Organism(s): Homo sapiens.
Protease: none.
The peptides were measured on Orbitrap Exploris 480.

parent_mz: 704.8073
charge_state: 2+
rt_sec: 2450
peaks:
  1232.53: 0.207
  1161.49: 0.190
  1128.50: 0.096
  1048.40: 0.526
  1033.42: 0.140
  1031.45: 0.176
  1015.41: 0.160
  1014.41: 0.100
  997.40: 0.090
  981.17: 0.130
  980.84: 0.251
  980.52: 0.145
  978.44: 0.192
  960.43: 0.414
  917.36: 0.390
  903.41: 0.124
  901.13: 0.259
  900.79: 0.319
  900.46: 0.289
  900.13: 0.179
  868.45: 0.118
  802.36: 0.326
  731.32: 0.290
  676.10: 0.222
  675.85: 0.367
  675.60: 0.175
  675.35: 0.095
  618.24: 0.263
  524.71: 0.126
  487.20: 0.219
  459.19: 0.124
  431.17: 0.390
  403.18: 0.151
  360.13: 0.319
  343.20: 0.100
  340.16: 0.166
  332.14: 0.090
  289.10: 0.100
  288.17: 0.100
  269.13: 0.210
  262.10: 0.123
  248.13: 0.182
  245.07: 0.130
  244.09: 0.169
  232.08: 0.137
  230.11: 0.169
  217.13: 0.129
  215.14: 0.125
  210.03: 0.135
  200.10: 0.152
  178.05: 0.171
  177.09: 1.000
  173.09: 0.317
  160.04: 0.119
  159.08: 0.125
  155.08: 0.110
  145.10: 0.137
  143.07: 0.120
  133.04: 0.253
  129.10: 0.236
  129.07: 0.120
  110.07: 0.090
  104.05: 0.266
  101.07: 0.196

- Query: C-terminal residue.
  Glycine (G)

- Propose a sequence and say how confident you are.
  GAAC(cam)APTC(cam)QMLATG
Probability correct: 0.99

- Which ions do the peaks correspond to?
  [(177.09, "y2"), (1048.40, "b10"), (960.43, "y9-H2O"), (431.17, "b5"), (917.36, "b9"), (360.13, "b4"), (731.32, "internal PTC(cam)QML"), (104.05, "M immonium"), (618.24, "internal PTC(cam)QM"), (133.04, "C(cam) immonium"), (487.20, "internal PTC(cam)Q"), (1232.53, "b12"), (101.07, "a2"), (978.44, "y9"), (1161.49, "b11"), (248.13, "y3"), (230.11, "y3-H2O"), (200.10, "b3"), (403.18, "a5"), (159.08, "y2-H2O"), (129.07, "b2"), (343.20, "y4-H2O"), (332.14, "a4")]

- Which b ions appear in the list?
  b2, b3, b4, b5, b9, b10, b11 and b12.

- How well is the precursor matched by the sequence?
  Taking 704.8045 as the calculated m/z, the error equals +3.9 ppm.